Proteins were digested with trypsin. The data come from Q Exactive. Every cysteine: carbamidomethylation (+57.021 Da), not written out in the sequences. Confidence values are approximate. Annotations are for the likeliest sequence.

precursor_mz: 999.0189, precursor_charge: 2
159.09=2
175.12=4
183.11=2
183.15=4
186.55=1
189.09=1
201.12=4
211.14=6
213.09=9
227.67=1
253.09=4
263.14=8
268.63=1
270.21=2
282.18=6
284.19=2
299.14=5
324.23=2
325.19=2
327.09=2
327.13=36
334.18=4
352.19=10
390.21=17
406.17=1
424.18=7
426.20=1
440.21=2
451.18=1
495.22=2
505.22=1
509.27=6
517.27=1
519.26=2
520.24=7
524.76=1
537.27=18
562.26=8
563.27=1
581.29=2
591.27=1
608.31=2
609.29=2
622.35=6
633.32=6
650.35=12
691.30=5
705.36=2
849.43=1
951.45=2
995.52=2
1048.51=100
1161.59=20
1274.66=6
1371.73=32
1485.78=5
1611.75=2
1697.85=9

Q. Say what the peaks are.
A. y1 at 175.12, y4 at 390.21, y6 at 562.26, y7 at 691.30, y9 at 951.45, y10 at 1048.51, y10^2 at 524.76, y11 at 1161.59, y11^2 at 581.29, y12 at 1274.66, y13 at 1371.73, y14 at 1485.78, y16 at 1697.85, y16^2 at 849.43, b2 at 201.12, b2-H2O at 183.11, b3-H2O at 282.18, b6-H2O at 608.31, b6-NH3 at 609.29, b7-H2O at 705.36, PI-CO internal at 183.15, PI internal at 211.14, PD internal at 213.09, PII internal at 324.23, NPI internal at 325.19, PDN internal at 327.13, PDNP internal at 424.18, VPDN internal at 426.20, DNPI internal at 440.21, PDNPI internal at 537.27, PDNPII internal at 650.35

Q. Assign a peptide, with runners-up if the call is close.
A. LSVPDNPIIPFIEGDGTGR (confidence 99%)

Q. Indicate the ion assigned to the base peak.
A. The m/z 1048.51 peak is y10, meaning the last 10 residues (PFIEGDGTGR), charge 1+.